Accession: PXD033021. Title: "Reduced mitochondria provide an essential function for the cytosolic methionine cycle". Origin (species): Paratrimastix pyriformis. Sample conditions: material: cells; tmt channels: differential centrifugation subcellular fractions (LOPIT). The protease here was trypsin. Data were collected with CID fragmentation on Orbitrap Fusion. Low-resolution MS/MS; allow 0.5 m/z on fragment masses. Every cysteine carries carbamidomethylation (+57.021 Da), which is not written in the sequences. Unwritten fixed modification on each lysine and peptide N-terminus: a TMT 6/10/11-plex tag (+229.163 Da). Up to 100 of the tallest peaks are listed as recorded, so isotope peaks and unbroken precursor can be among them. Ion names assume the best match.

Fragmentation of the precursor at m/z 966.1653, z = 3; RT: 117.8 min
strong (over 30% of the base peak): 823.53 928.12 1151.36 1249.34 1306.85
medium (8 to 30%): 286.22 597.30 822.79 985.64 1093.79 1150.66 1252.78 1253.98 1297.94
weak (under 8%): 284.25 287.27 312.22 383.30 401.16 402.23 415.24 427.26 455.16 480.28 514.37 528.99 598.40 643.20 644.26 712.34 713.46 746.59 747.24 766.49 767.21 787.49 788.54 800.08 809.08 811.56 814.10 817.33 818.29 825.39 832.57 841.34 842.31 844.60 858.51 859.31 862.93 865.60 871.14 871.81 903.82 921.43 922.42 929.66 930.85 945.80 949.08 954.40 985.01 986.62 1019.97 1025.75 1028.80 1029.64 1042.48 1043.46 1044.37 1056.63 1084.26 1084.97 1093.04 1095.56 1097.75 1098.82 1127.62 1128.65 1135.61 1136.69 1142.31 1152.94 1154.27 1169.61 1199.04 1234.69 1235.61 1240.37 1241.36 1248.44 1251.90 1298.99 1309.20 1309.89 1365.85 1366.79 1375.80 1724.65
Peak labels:
286.22: y3
401.16: y4
597.30: y6
712.34: y7
1042.48: y10
1252.78: y12
766.49: b12++
822.79: b13++
928.12: b15++
985.01: b16++
1028.80: b17++
1093.04: b18++
1150.66: b19++
1297.94: b22-NH3++
402.23: y4 13C
598.40: y6 13C
713.46: y7 13C
1043.46: y10 13C
Ranked matches:
#1 NAVQTTTEVSDRLPLNSEDPVDPAV (prob. 0.90)
Molecular formula: C120[13C]4H203N32[15N]O46
Mass error: +2.6 ppm
Intensity explained: 35%
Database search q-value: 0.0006
Taxon: Paratrimastix pyriformis
Neutral mass: 2895.474 Da
Stretches of unproven order: N1-R12, P14-L15, P20-V21, P23-V25